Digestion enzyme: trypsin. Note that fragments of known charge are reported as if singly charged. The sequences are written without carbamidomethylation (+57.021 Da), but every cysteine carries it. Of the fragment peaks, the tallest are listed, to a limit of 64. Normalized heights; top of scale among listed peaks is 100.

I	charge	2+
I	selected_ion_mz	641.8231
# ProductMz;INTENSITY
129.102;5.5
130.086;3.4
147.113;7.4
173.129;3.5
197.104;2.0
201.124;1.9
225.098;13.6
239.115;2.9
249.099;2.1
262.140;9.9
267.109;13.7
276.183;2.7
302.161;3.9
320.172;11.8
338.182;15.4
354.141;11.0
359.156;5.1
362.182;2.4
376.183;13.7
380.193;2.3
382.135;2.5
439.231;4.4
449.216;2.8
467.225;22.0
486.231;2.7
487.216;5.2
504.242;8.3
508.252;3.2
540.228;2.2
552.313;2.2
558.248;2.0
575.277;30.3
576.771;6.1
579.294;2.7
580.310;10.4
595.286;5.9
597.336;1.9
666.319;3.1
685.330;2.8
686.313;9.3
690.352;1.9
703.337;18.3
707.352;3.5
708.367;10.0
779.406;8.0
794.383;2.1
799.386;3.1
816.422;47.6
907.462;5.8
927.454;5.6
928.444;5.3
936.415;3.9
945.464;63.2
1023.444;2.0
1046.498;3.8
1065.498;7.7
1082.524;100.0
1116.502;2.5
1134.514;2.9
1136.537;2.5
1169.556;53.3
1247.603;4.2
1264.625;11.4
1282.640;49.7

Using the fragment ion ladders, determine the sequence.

The precursor at m/z 641.8231, charge 2+, has a neutral mass of 1281.632 Da.

y ladder (C-terminus first), start = water + proton (19.018):
y1 147.113: +128.095 = K
y2 262.140: +115.027 = D
y3 376.183: +114.043 = N
y4 504.242: +128.059 = Q
y5 575.277: +71.035 = A
y6 703.337: +128.060 = Q
y7 816.422: +113.085 = L/I
y8 945.464: +129.042 = E
y9 1082.524: +137.060 = H
y10 1169.556: +87.032 = S
How far from the last y ion to MH+? 113.08 = L/I

b fragments, read from the N-terminus, starting with one proton (1.007):
b2 201.124: +200.117 = a gap (could be L/I + S, or T + V, in either order)
b3 338.182: +137.058 = H
b4 467.225: +129.043 = E
b5 580.310: +113.085 = L/I
b6 708.367: +128.057 = Q
b7 779.406: +71.039 = A
b8 907.462: +128.056 = Q
b10 1136.537: +229.075 = a gap (could be D + N, in either order)
MH+ - H2O - last b ion: 128.09 = K

Result: ISHELQAQNDK, 1281.631 Da (calculated). Telling L from I takes more than these masses.

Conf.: 0.99
Interpreted peaks:
147.113 y1+
262.140 y2+
376.183 y3+
504.242 y4+
575.277 y5+
703.337 y6+
816.422 y7+
945.464 y8+
1082.524 y9+
1169.556 y10+
201.124 b2+
338.182 b3+
467.225 b4+
580.310 b5+
708.367 b6+
779.406 b7+
907.462 b8+
1136.537 b10+
129.102 y1-H2O+
130.086 y1-NH3+
359.156 y3-NH3+
486.231 y4-H2O+
487.216 y4-NH3+
558.248 y5-NH3+
685.330 y6-H2O+
686.313 y6-NH3+
927.454 y8-H2O+
928.444 y8-NH3+
1065.498 y9-NH3+
576.771 y10-NH3++
320.172 b3-H2O+
449.216 b4-H2O+
690.352 b6-H2O+
173.129 a2+
439.231 a4+
552.313 a5+
1282.640 precursor+
197.104 int(SH-CO)
225.098 int(SH)
239.115 int(HE-CO)
249.099 int(HE-H2O)
267.109 int(HE)
354.141 int(SHE)
362.182 int(HEL-H2O)
380.193 int(HEL)
508.252 int(HELQ)